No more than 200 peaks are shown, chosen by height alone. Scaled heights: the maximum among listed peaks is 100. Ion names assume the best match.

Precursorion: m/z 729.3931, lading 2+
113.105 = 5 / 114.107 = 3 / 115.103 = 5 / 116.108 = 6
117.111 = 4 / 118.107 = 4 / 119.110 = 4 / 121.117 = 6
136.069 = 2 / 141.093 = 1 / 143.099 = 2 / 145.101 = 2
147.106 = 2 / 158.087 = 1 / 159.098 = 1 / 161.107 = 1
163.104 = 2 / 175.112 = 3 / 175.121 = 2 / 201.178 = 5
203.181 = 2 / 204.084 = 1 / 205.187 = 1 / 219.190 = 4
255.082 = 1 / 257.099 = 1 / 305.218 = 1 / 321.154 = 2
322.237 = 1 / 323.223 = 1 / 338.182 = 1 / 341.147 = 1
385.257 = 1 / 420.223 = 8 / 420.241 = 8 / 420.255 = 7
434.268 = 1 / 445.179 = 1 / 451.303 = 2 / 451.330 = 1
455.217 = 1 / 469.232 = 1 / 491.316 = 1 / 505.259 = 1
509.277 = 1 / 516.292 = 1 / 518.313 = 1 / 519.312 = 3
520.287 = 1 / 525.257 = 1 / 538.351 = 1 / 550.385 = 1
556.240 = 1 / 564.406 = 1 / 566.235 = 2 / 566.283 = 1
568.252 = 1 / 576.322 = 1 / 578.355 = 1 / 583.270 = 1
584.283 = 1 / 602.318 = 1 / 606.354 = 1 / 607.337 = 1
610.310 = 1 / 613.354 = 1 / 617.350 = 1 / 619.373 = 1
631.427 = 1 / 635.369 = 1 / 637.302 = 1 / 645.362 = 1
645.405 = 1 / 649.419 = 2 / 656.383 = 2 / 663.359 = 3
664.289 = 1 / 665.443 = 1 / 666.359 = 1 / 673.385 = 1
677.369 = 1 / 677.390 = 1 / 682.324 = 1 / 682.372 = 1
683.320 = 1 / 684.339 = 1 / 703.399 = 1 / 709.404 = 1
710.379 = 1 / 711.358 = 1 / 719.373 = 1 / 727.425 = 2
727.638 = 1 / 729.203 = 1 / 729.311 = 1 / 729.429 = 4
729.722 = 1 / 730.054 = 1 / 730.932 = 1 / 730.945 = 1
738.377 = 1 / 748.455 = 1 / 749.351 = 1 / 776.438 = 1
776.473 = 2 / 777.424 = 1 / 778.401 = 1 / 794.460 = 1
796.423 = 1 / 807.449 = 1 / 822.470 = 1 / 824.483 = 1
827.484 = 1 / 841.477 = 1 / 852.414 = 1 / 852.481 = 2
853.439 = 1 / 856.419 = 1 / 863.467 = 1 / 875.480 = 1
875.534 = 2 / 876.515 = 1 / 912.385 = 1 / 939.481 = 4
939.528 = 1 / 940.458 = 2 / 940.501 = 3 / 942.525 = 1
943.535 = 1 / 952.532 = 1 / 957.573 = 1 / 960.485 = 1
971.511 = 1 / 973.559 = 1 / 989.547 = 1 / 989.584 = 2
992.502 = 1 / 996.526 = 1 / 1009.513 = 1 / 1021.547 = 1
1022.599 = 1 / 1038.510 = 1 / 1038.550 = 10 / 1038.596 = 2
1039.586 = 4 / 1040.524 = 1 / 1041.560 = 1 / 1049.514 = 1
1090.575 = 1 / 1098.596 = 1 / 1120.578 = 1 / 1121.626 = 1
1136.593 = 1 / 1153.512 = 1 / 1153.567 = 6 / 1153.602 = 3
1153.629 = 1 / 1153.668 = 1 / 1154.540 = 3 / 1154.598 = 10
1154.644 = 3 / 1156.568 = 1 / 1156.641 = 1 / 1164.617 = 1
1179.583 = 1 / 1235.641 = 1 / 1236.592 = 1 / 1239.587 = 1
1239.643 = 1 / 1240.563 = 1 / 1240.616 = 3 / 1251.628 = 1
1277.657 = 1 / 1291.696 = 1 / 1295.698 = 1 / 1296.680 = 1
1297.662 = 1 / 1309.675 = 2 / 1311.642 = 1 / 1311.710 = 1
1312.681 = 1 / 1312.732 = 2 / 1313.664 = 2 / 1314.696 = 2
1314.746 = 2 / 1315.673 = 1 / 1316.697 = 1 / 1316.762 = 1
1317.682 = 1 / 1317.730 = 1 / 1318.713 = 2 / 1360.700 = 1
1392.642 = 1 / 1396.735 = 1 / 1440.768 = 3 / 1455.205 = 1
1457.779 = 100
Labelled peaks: precursor at 1457.779, y9 at 1038.550, b1 at 420.241, reporter ion at 116.108, reporter ion at 121.117, reporter ion at 113.105, reporter ion at 115.103, y8 at 939.481, reporter ion at 119.110, reporter ion at 118.107, reporter ion at 117.111, b2 at 519.312, reporter ion at 114.107, b4 at 663.359, y2-NH3 at 321.154, y4-NH3 at 566.235, y1 at 175.121, b6 at 875.534, b5 at 776.438, y5 at 682.324, a2 at 491.316, y3 at 469.232, y6-NH3 at 778.401, b7 at 989.547, y4 at 583.270, y2 at 338.182, a3 at 578.355, a5 at 748.455, b3 at 606.354, b4-H2O at 645.362, a4 at 635.369
Sequences that fit:
1) [+304.2054]-DVSGLVNMYR [90%]
Modified residues: an iTRAQ 8-plex tag on the N-terminus; Calculated mass: 1456.7651 Da; Mass error: +4.5 ppm; Matched intensity: 46%; Backbone bonds with an ion: 9 of 9; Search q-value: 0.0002; Order not fixed by the main ion series: none

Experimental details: Organism of origin: Arachis hypogaea. Sample conditions: run type: fraction series; material: shell; extract: high-pH reversed-phase peptide fraction; itraq channels: mixed treatment conditions. The peptides result from digestion with trypsin. Tandem mass spectra were obtained on TripleTOF 5600.